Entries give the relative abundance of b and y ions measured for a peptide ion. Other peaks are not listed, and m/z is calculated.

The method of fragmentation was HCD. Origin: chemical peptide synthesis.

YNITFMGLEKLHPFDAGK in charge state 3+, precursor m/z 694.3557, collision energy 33
(278.114, 100%)[b2] (634.320, 72%)[y6]
(845.935, 35%)[y15++] (846.434, 35%)[b14++]
(275.171, 32%)[y3] (795.411, 22%)[y14++]
(721.877, 21%)[y13++] (771.378, 20%)[y7]
(656.356, 19%)[y12++] (902.477, 15%)[y16++]
(1311.706, 11%)[y12] (390.198, 11%)[y4]
(1012.557, 11%)[y9] (884.462, 10%)[y8]
(1141.600, 10%)[y10] (204.134, 9%)[y2]
(391.198, 8%)[b3] (147.113, 8%)[y1]
(537.267, 7%)[y5] (959.498, 6%)[y17++]
(1442.746, 4%)[y13] (492.245, 4%)[b4]
(1254.684, 2%)[y11] (627.846, 1%)[y11++]
(571.304, 1%)[y10++] (386.193, 1%)[y7++]

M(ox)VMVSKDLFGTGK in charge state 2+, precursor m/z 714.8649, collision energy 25
(952.510, 100%)[y9] (1182.619, 92%)[y11]
(247.111, 88%)[b2] (591.813, 82%)[y11++]
(378.152, 81%)[b3] (1051.578, 71%)[y10]
(362.203, 34%)[y4] (477.220, 33%)[b4]
(204.134, 28%)[y2] (622.356, 23%)[y6]
(737.383, 21%)[y7] (807.374, 20%)[b7]
(865.478, 18%)[y8] (509.272, 18%)[y5]
(147.113, 14%)[y1] (305.182, 13%)[y3]
(641.347, 10%)[y12++] (1225.596, 9%)[b11]
(920.458, 7%)[b8] (564.252, 7%)[b5]
(1067.526, 6%)[b9] (1281.687, 5%)[y12]
(1124.548, 4%)[b10] (476.759, 4%)[y9++]

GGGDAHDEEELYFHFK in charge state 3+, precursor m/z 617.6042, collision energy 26
(741.372, 100%)[y5] (997.349, 67%)[b10]
(578.309, 58%)[y4] (854.456, 35%)[y6]
(499.178, 31%)[b10++] (868.881, 30%)[y14++]
(868.307, 28%)[b9] (427.732, 26%)[y6++]
(371.190, 25%)[y5++] (1110.433, 23%)[b11]
(294.181, 21%)[y2] (431.240, 21%)[y3]
(747.338, 19%)[y11++] (782.857, 16%)[y12++]
(555.720, 15%)[b11++] (739.264, 13%)[b8]
(115.050, 11%)[b2] (779.316, 11%)[b14++]
(983.499, 11%)[y7] (434.657, 10%)[b9++]
(147.113, 7%)[y1] (492.253, 6%)[y7++]
(287.099, 6%)[b4] (852.850, 6%)[b15++]
(610.222, 6%)[b7] (840.370, 6%)[y13++]
(495.195, 5%)[b6] (172.072, 5%)[b3]
(678.809, 4%)[y10++] (1273.497, 4%)[b12]
(1420.565, 4%)[b13] (637.252, 3%)[b12++]
(289.658, 3%)[y4++] (1112.541, 2%)[y8]
(897.392, 2%)[y15++] (556.774, 2%)[y8++]
(358.136, 2%)[b5] (370.136, 2%)[b8++]
(1356.611, 2%)[y10] (621.295, 1%)[y9++]
(1241.584, 1%)[y9] (710.786, 1%)[b13++]
(216.124, 1%)[y3++]

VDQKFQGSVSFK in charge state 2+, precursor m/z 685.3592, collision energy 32
(899.462, 100%)[y8] (624.335, 37%)[y6]
(381.213, 34%)[y3] (1027.557, 31%)[y9]
(752.394, 29%)[y7] (635.825, 25%)[y11++]
(147.113, 24%)[y1] (514.282, 20%)[y9++]
(294.181, 19%)[y2] (578.311, 19%)[y10++]
(618.325, 14%)[b5] (343.161, 13%)[b3]
(215.103, 12%)[b2] (480.282, 7%)[y4]
(567.314, 7%)[y5] (1155.616, 5%)[y10]
(746.383, 5%)[b6] (471.256, 4%)[b4]
(890.437, 4%)[b8] (1270.643, 3%)[y11]
(1076.537, 2%)[b10] (803.405, 2%)[b7]
(538.772, 2%)[b10++] (989.505, 2%)[b9]

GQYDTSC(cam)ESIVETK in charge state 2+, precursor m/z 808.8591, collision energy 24
(186.087, 100%)[b2] (1268.568, 56%)[y11]
(1052.493, 53%)[y9] (1431.631, 50%)[y12]
(716.319, 43%)[y12++] (1153.541, 42%)[y10]
(377.203, 40%)[y3] (476.271, 36%)[y4]
(965.461, 31%)[y8] (248.160, 30%)[y2]
(349.151, 21%)[b3] (676.388, 18%)[y6]
(565.225, 17%)[b5] (805.430, 15%)[y7]
(464.178, 11%)[b4] (589.356, 8%)[y5]
(147.113, 7%)[y1] (1240.515, 7%)[b11]
(652.257, 5%)[b6] (1141.447, 5%)[b10]
(577.274, 5%)[y10++] (941.331, 4%)[b8]
(1369.558, 4%)[b12] (812.288, 3%)[b7]
(1028.363, 3%)[b9] (780.348, 2%)[y13++]
(1470.605, 1%)[b13] (483.234, 1%)[y8++]
(634.787, 1%)[y11++] (526.750, 1%)[y9++]

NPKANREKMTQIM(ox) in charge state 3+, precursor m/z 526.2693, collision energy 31
(166.053, 100%)[y1] (896.422, 28%)[y7]
(649.835, 5%)[b11++] (448.714, 4%)[y7++]
(706.377, 3%)[b12++] (279.137, 3%)[y2]
(731.879, 2%)[y12++] (683.352, 2%)[y11++]
(619.305, 2%)[y10++] (585.806, 1%)[b10++]
(535.282, 1%)[b9++] (525.278, 1%)[b5]
(212.103, 1%)[b2] (340.198, 1%)[b3]

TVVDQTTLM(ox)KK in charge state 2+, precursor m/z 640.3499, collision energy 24
(540.292, 100%)[y9++] (1079.577, 55%)[y9]
(201.123, 45%)[b2] (980.508, 42%)[y8]
(865.481, 23%)[y7] (737.423, 16%)[y6]
(490.758, 14%)[y8++] (300.192, 10%)[b3]
(415.219, 10%)[b4] (636.375, 9%)[y5]
(589.826, 9%)[y10++] (433.244, 6%)[y7++]
(147.113, 5%)[y1] (535.327, 5%)[y4]
(422.243, 5%)[y3] (275.208, 4%)[y2]
(543.277, 3%)[b5] (644.325, 3%)[b6]

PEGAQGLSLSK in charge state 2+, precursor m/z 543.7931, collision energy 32
(860.484, 100%)[y9] (227.103, 63%)[b2]
(989.526, 52%)[y10] (234.145, 31%)[y2]
(147.113, 29%)[y1] (604.366, 28%)[y6]
(284.124, 26%)[b3] (434.261, 19%)[y4]
(355.161, 18%)[b4] (732.425, 13%)[y7]
(803.462, 9%)[y8] (483.220, 7%)[b5]
(653.325, 7%)[b7] (740.357, 7%)[b8]
(347.229, 5%)[y3] (853.441, 5%)[b9]
(547.345, 4%)[y5] (940.473, 3%)[b10]

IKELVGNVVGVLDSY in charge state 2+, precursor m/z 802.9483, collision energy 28
(269.113, 100%)[y2] (1108.672, 72%)[b11]
(952.583, 54%)[b9] (583.381, 44%)[b5]
(182.081, 44%)[y1] (497.224, 43%)[y4]
(853.514, 33%)[b8] (384.140, 31%)[y3]
(653.314, 31%)[y6] (1221.757, 30%)[b12]
(668.895, 24%)[b13++] (1009.604, 24%)[b10]
(752.383, 24%)[y7] (1336.783, 23%)[b13]
(712.411, 16%)[b14++] (554.840, 13%)[b11++]
(754.446, 13%)[b7] (484.313, 12%)[b4]
(1022.515, 12%)[y10] (371.229, 11%)[b3]
(242.186, 11%)[b2] (505.306, 11%)[b10++]
(640.403, 8%)[b6] (611.382, 6%)[b12++]
(596.293, 6%)[y5] (851.451, 6%)[y8]
(1121.584, 4%)[y11] (1423.816, 4%)[b14]
(1234.668, 2%)[y12] (476.795, 1%)[b9++]
(1363.710, 1%)[y13] (965.494, 1%)[y9]
(1491.805, 1%)[y14]

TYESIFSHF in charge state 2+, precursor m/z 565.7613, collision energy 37
(303.145, 100%)[y2] (166.086, 62%)[y1]
(265.118, 48%)[b2] (390.177, 41%)[y3]
(866.404, 36%)[y7] (537.246, 32%)[y4]
(737.362, 25%)[y6]

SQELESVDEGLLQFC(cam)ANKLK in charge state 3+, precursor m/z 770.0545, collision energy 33
(216.098, 100%)[b2] (345.140, 54%)[b3]
(880.471, 39%)[y7] (1121.614, 35%)[y9]
(1008.530, 34%)[y8] (733.403, 23%)[y6]
(861.448, 20%)[y15++] (1291.719, 17%)[y11]
(925.969, 15%)[y16++] (147.113, 12%)[y1]
(768.398, 12%)[y13++] (1047.033, 11%)[y18++]
(573.372, 11%)[y5] (260.197, 10%)[y2]
(502.335, 10%)[y4] (982.512, 9%)[y17++]
(1535.789, 9%)[y13] (817.932, 8%)[y14++]
(1420.762, 8%)[y12] (710.884, 8%)[y12++]
(646.363, 7%)[y11++] (388.292, 6%)[y3]
(1234.698, 5%)[y10] (458.225, 5%)[b4]
(561.310, 5%)[y9++]

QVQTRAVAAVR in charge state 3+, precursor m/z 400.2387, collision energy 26
(486.291, 100%)[y9++] (422.262, 65%)[y8++]
(416.262, 57%)[y4] (345.224, 18%)[y3]
(371.738, 17%)[y7++] (535.825, 16%)[y10++]
(175.119, 13%)[y1] (515.330, 6%)[y5]
(274.187, 6%)[y2] (228.134, 6%)[b2]
(586.367, 5%)[y6] (208.634, 4%)[y4++]
(173.116, 1%)[y3++] (342.693, 1%)[b6++]
(512.799, 1%)[b10++] (356.193, 1%)[b3]
(307.174, 1%)[b5++] (463.264, 1%)[b9++]
(427.746, 1%)[b8++] (684.379, 1%)[b6]
(392.227, 1%)[b7++]